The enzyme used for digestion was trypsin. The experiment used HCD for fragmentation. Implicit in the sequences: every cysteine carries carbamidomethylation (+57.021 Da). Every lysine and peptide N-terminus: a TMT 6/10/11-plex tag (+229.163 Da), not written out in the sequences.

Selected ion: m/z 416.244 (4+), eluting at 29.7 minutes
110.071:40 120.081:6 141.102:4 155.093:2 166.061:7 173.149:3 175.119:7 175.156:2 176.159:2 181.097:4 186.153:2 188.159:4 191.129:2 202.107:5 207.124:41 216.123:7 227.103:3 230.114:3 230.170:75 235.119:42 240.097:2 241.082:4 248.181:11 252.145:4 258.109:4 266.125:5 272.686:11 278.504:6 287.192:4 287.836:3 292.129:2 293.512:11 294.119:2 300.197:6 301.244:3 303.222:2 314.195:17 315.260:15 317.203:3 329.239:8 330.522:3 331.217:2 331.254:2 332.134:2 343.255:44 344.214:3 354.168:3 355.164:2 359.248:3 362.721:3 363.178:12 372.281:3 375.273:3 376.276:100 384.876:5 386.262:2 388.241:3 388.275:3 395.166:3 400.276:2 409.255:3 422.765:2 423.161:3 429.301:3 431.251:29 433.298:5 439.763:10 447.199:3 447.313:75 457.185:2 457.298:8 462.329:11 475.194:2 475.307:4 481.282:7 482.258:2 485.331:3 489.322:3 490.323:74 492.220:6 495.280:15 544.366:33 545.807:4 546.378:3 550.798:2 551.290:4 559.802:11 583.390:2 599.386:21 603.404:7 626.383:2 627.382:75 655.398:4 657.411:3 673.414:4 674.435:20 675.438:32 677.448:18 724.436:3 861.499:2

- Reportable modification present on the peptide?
  None to report.

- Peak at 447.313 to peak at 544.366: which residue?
  The observed gap, 97.053, agrees with the residue mass of proline (P), 97.053.

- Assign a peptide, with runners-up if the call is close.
  LFHPHQEPAK
Match probability: 0.99

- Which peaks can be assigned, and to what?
  imm H 110.071 | imm F 120.081 | internal HP-CO 207.124 | internal EP 227.103 | internal QE-CO 230.114 | cleaved tag 230.170 | internal HP 235.119 | internal QE-H2O 240.097 | internal QE 258.109 | internal HQ 266.125 | y(3)^2+ 272.686 | b(5)^3+ 287.836 | b(3)^2+ 314.195 | a(1) 315.260 | b(6)^3+ 330.522 | b(1) 343.255 | internal QEP 355.164 | y(1)-NH3 359.248 | b(4)^2+ 362.721 | internal PHQ 363.178 | y(1) 376.276 | internal HQE 395.166 | y(2)-H2O 429.301 | b(5)^2+ 431.251 | y(2) 447.313 | a(2) 462.329 | b(2) 490.323 | internal PHQE 492.220 | b(6)^2+ 495.280 | y(3) 544.366 | b(7)-H2O^2+ 550.798 | b(7)-NH3^2+ 551.290 | b(7)^2+ 559.802 | a(3) 599.386 | b(3) 627.382 | y(4)-H2O 655.398 | y(4) 673.414 | b(4) 724.436 | b(5) 861.499

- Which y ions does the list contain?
  y1, y2, y3 and y4.

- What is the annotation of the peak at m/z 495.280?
  For m/z 495.280, the assignment is b(6)^2+: the first 6 residues (LFHPHQ), charge 2+.